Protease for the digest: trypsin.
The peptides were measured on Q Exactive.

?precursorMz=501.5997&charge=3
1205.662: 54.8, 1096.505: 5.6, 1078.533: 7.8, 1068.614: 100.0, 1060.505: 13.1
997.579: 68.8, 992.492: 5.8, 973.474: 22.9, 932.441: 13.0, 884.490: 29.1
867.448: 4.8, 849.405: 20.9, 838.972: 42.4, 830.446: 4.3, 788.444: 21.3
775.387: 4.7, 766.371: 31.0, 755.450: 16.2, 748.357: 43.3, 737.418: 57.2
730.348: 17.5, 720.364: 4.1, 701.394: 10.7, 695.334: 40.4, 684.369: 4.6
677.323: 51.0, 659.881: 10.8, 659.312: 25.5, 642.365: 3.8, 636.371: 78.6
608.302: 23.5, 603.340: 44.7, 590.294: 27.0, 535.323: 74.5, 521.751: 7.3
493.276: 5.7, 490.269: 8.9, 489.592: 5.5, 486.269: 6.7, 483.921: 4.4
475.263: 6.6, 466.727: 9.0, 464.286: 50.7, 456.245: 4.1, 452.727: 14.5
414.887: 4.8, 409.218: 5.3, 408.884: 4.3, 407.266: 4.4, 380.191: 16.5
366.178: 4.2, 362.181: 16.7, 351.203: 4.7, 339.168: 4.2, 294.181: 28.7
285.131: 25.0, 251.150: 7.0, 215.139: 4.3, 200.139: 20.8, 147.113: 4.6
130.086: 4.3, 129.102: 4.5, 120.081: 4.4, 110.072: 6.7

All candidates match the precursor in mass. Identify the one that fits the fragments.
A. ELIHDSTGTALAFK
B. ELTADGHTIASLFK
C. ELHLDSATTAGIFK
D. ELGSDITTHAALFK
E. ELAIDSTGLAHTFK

Option C: ELHLDSATTAGIFK.

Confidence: near certain
Fragment ions:
* 110.072 = Imm-H
* 120.081 = Imm-F
* 129.102 = y_1-H2O+
* 130.086 = y_1-NH3+
* 147.113 = y_1+
* 215.139 = a_2+
* 251.150 = LH internal
* 294.181 = y_2+
* 339.168 = b_6-H2O++
* 362.181 = b_3-H2O+
* 366.178 = HLD internal
* 380.191 = b_3+
* 407.266 = y_3+
* 464.286 = y_4+
* 475.263 = b_4-H2O+
* 493.276 = b_4+
* 535.323 = y_5+
* 590.294 = b_5-H2O+
* 608.302 = b_5+
* 636.371 = y_6+
* 677.323 = b_6-H2O+
* 695.334 = b_6+
* 737.418 = y_7+
* 748.357 = b_7-H2O+
* 766.371 = b_7+
* 849.405 = b_8-H2O+
Likely also present: NIPTGTVIHAIELRPGGGAK (4+, m/z 501.04): y_6+ 486.269, y_7+ 642.365, y_8+ 755.450, y_9+ 884.490, y_10+ 997.579, y_11+ 1068.614